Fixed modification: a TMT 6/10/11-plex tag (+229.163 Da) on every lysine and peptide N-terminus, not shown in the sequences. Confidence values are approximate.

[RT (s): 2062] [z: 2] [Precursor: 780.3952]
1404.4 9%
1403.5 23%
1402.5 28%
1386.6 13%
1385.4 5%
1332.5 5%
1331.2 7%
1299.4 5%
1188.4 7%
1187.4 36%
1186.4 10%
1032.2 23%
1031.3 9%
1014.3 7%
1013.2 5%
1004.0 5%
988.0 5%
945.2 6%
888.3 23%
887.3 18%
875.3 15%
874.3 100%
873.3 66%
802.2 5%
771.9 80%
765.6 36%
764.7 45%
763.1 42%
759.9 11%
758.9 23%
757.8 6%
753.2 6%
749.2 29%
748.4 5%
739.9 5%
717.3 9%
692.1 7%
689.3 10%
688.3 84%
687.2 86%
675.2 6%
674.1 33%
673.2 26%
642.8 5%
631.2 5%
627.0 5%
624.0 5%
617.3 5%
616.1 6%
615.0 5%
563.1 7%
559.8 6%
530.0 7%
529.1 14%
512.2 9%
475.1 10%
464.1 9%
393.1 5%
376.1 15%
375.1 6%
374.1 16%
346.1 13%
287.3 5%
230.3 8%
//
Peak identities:
* 346.1 = a2
* 374.1 = b2
* 375.1 = y3
* 512.2 = y5-17
* 529.1 = y5
* 616.1 = y6
* 673.2 = y7
* 687.2 = b5
* 802.2 = y8
* 873.3 = y9
* 887.3 = b7
* 1013.2 = b9-18
* 1014.3 = b9-17
* 1031.3 = b9
* 1186.4 = y12
* 1385.4 = b13
Putative peptide: GSPTDAEGSPGLSR
Estimated probability: 0.99
Mods: only the fixed ones
Formula: C61[13C]4H107N18[15N]O25
Calculated monoisotopic mass: 1558.7790 Da
Intensity explained: 26%
Measured neutral mass: 1558.776 Da
Residues whose order the peaks leave open: G1-S2, P3-D5, P10-G11, L12-S13

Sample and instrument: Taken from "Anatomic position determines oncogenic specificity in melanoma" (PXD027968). Species sampled: Homo sapiens. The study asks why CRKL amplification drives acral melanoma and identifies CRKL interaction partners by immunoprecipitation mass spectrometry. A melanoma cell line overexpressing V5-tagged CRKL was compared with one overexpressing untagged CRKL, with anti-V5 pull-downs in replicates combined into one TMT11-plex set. The digest was prepared with trypsin. Tandem mass spectra were obtained on Orbitrap Fusion Lumos by means of CID fragmentation. Fragment m/z values are accurate only to about 0.5.